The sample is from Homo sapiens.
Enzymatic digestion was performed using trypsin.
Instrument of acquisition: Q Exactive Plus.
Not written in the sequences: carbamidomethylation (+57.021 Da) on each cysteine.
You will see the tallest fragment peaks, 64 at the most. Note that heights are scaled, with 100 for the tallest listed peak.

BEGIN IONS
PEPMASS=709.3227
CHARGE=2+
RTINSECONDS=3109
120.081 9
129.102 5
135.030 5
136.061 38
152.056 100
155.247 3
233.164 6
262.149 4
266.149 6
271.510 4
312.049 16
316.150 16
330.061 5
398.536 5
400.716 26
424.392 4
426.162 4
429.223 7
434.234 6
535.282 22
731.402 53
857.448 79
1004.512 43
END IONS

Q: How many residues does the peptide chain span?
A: Length: 13 residues.

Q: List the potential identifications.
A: SDIFGS[Phospho]PVTATSR - high

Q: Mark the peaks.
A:
mz,ion
120.081,F immonium
262.149,y2
316.150,b3
400.716,y8-H3PO4++
429.223,y9-H3PO4++
434.234,y4
535.282,y5
731.402,y7
857.448,y9-H3PO4
1004.512,y10-H3PO4